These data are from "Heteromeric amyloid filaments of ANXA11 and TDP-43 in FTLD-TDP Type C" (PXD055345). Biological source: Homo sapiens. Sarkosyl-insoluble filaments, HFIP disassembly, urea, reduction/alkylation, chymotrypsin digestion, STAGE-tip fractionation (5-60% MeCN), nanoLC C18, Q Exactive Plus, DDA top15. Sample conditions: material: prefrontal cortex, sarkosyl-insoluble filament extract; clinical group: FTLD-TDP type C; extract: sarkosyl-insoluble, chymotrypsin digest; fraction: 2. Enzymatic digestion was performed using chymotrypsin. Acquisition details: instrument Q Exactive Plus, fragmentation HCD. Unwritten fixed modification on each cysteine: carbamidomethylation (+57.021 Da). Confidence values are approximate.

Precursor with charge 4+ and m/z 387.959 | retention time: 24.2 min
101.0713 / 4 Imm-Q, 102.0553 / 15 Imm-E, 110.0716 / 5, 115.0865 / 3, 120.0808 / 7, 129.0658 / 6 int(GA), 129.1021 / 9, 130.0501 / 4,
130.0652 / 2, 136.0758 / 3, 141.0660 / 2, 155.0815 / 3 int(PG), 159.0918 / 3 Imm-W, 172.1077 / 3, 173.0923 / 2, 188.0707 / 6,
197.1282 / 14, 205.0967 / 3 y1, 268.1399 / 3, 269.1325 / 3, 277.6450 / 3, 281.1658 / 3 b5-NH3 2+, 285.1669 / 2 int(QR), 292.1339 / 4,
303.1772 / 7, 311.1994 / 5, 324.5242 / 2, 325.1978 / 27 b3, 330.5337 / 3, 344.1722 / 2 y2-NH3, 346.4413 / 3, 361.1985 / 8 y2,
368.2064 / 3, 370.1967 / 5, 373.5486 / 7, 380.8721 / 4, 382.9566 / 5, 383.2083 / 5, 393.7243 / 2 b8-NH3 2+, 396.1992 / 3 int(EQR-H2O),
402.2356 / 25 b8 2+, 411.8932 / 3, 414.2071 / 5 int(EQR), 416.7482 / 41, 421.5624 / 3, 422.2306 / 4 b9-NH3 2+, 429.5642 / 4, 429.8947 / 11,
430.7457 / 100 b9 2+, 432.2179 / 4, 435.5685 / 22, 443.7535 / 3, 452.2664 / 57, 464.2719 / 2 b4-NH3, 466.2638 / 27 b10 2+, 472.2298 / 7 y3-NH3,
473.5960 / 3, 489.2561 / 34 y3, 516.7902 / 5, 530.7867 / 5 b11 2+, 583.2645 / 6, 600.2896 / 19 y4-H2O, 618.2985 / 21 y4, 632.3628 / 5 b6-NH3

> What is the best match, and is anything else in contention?
RAPRPAPGGAEQRW
Estimated confidence: high, 99%
Other possibilities: none close